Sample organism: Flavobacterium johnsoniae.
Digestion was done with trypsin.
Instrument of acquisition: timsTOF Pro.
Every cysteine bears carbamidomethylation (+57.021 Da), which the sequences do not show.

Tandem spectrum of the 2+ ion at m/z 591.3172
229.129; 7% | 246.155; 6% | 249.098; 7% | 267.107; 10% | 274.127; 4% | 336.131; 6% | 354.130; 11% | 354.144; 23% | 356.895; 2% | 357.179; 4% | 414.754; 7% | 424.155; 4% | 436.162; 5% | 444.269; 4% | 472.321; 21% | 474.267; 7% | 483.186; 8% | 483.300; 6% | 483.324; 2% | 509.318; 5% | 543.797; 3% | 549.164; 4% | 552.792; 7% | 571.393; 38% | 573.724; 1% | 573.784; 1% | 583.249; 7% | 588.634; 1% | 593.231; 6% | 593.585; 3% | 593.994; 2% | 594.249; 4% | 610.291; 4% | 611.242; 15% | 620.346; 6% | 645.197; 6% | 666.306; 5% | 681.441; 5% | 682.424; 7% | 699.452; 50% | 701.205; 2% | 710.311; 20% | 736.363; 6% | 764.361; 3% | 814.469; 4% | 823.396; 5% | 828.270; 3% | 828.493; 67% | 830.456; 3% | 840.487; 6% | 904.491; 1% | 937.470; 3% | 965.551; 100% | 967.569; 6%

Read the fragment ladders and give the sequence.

Precursor: m/z 591.3172; charge: 2+; neutral mass: 1180.620 Da.

Start at 19.018 (water plus a proton) and follow the y series from the C-terminus:
y2 246.155: +227.137 = maybe A + R, or L/I + N, or Q + V; order not shown
y4 472.321: +226.166 = possibly L/I + L/I
y5 571.393: +99.072 = V
y6 699.452: +128.059 = Q
y7 828.493: +129.041 = E
y8 965.551: +137.058 = H
From the last y ion to the intact peptide (MH+): 216.08 = maybe D + T, or E + S; order not shown

The b series is read from the N-terminus and starts from a proton (1.007):
b(n) 354.144: +353.137 = an unresolved gap
b(n) 483.186: +129.042 = E
b(n) 611.242: +128.056 = Q
b(n) 710.311: +99.069 = V
b(n) 823.396: +113.085 = L/I
MH+ - H2O - last b ion: 340.22 = an unresolved gap

Joining the ladders at b 823.396 and y 246.155: 113.08 = L/I

What the steps support is [216.08 Da]HEQVLL[227.137 Da]; they leave the rest open. Any L could be I.

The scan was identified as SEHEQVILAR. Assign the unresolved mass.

- SE: calculated 216.075, observed 216.08
- AR: calculated 227.138, observed 227.137
The peptide's calculated mass is 1180.620 Da.

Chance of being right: 0.99
Explained peaks:
ion	m/z
y_8	965.551
y_7	828.493
y_6	699.452
y_5	571.393
b_3	354.144
y_4	472.321
b_6	710.311
b_5	611.242
int EH	267.107
b_4	483.186
y_6-NH3	682.424
a_5	583.249
y_2-NH3	229.129
y_7²⁺	414.754
int EH-H2O	249.098
b_3-H2O	336.131
y_2	246.155
b_5-H2O	593.231
b_7	823.396
int EQV	357.179